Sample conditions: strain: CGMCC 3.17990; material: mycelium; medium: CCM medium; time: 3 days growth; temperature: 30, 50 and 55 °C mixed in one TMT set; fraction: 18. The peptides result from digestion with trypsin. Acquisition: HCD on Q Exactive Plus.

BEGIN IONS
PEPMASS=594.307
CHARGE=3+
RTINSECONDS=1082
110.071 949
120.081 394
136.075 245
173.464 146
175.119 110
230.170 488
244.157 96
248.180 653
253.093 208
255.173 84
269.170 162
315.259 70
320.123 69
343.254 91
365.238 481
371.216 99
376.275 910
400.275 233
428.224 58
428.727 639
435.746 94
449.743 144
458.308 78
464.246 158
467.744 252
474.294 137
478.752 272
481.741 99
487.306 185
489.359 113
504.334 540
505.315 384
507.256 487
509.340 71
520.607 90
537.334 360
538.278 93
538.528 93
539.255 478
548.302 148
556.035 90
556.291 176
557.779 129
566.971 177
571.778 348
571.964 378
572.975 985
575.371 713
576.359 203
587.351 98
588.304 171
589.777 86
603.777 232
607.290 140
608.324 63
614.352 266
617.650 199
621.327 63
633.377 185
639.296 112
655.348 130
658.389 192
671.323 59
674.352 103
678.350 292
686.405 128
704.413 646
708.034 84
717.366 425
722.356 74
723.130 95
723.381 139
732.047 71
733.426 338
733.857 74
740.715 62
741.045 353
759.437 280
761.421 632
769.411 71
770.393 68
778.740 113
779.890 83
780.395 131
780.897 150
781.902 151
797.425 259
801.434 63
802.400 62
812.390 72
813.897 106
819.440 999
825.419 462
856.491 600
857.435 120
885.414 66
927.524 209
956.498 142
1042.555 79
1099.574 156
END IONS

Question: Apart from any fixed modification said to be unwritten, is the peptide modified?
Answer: Yes, the peptide is modified: a TMT 6/10/11-plex tag on the N-terminus, oxidation on M3 and a TMT 6/10/11-plex tag on K11.

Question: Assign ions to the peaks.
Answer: 819.440 (y5+) | 572.975 (p-CH4SO+++) | 110.071 (Imm-H) | 376.275 (y1+) | 575.371 (y3+) | 704.413 (y4+) | 761.421 (b5-CH4SO+) | 504.334 (y2+) | 230.170 (intact tag) | 539.255 (b7++) | 825.419 (b5+) | 120.081 (Imm-F) | 678.350 (b4+) | 478.752 (y6++) | 614.352 (b4-CH4SO+) | 797.425 (a5+) | 603.777 (b8++) | 487.306 (y2-NH3+) | 588.304 (p-H2O+++) | 956.498 (y6+) | 474.294 (b2+) | 686.405 (y4-H2O+) | 639.296 (b9++) | 481.741 (b6++) | 244.157 (y2-NH3++) | 343.254 (b1+) | 315.259 (a1+) | 621.327 (b3+) | 801.434 (y5-H2O+)

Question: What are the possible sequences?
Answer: [TMT6plex]-LMM[Oxidation]GFHDEAQK[TMT6plex]
Assignment confidence: near certain

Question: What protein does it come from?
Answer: V-type proton ATPase catalytic subunit A (CTHT_0027860, G0S792, Chaetomium thermophilum), residues 741 to 751.

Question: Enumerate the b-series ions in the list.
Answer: b1, b2, b3, b4, b5, b6, b7, b8 and b9.

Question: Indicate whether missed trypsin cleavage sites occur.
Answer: No missed cleavages.